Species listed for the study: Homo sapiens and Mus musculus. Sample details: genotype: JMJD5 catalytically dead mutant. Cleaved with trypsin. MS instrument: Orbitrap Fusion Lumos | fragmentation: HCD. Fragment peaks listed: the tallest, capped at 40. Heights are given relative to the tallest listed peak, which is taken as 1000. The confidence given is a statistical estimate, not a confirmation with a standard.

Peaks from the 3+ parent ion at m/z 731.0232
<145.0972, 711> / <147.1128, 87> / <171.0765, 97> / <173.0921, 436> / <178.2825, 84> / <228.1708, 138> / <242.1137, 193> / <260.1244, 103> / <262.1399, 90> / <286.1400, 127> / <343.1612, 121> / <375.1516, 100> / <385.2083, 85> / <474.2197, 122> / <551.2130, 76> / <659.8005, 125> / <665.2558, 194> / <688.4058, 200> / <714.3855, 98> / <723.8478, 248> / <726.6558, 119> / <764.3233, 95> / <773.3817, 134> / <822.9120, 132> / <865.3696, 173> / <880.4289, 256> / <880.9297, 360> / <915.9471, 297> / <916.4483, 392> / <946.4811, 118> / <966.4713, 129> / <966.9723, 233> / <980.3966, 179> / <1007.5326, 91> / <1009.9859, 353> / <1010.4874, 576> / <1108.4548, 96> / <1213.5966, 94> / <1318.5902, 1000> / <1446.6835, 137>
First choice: TASTADVVKPLQDTVNC[Carbamidomethyl]EDK
Estimated confidence: very strong
Modified residues: carbamidomethylation on C17
Chemical formula: C90H151N25O36S
Calculated mass: 2190.0474 Da
Error: +0.2 ppm
Explained intensity: 88%
Bond coverage: 16 of 19
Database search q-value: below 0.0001
Protein: Meiosis-specific coiled-coil domain-containing protein MEIOC (MEIOC, A2RUB1)
Location: 913-932
Order not shown by the fragments: T1-A2, P10-L11, C17-E18
Identified fragments:
<145.0972, 711> a2 / <147.1128, 87> y1 / <171.0765, 97> unassigned / <173.0921, 436> b2 / <178.2825, 84> unassigned / <228.1708, 138> int. VK / <242.1137, 193> b3-H2O / <260.1244, 103> b3 / <262.1399, 90> y2 / <286.1400, 127> int. ADV / <343.1612, 121> b4-H2O / <375.1516, 100> int. STAD / <385.2083, 85> int. ADVV / <474.2197, 122> unassigned / <551.2130, 76> y4 / <659.8005, 125> y11^2 / <665.2558, 194> y5 / <688.4058, 200> unassigned / <714.3855, 98> unassigned / <723.8478, 248> y12^2 / <726.6558, 119> unassigned / <764.3233, 95> y6 / <773.3817, 134> y13^2 / <822.9120, 132> y14^2 / <865.3696, 173> y7 / <880.4289, 256> y15^2 / <880.9297, 360> y15^2 M+1 / <915.9471, 297> y16^2 / <916.4483, 392> y16^2 M+1 / <946.4811, 118> unassigned / <966.4713, 129> y17^2 / <966.9723, 233> y17^2 M+1 / <980.3966, 179> y8 / <1007.5326, 91> unassigned / <1009.9859, 353> y18^2 / <1010.4874, 576> y18^2 M+1 / <1108.4548, 96> y9 / <1213.5966, 94> unassigned / <1318.5902, 1000> y11 / <1446.6835, 137> y12